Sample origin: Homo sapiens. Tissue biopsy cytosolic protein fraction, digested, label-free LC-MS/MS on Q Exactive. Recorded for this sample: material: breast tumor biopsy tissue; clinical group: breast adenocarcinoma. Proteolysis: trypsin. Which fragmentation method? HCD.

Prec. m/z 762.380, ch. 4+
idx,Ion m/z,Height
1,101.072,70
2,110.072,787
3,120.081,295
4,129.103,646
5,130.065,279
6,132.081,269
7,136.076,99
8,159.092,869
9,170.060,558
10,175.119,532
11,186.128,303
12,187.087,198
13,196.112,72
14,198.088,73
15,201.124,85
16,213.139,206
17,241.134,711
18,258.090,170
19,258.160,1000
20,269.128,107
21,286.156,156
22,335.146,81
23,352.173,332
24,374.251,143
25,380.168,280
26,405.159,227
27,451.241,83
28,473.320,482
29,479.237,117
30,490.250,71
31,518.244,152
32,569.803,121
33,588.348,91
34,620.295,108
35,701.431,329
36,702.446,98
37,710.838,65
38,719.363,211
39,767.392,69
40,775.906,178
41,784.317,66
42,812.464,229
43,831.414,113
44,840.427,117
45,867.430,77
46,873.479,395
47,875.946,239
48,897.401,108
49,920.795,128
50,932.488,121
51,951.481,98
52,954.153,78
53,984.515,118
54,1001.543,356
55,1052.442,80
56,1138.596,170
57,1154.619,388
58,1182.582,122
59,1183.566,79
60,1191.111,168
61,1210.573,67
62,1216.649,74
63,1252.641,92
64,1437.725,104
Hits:
- WVGGQHPC(cam)FIIAEIGQNHQGDLDVAKR isolated at M+1: 0.55
- WVGGQ(deam)HPC(cam)FIIAEIGQNHQGDLDVAKR: 0.35
Protein: N-acetylneuraminate-9-phosphate synthase (NANS, Q9NR45)
Protein positions: 12-38
Peak identities (best match):
101.072 imm. Q
110.072 imm. H
120.081 imm. F
159.092 imm. W
175.119 y1
258.090 int PC(cam)
258.160 a2
286.156 b2
374.251 y3
380.168 int QNH
405.159 int PC(cam)F
473.320 y4
518.244 int PC(cam)FI
569.803 y10++
588.348 y5
701.431 y6
719.363 y13++
767.392 y14-NH3++
775.906 y14++
840.427 y15++
867.430 y16-NH3++
873.479 y8
875.946 y16++
920.795 y25+++
932.488 y17++
984.515 y9-NH3
1001.543 y9
1052.442 b9-NH3
1138.596 y10
1191.111 y21++
1252.641 y11
1437.725 y13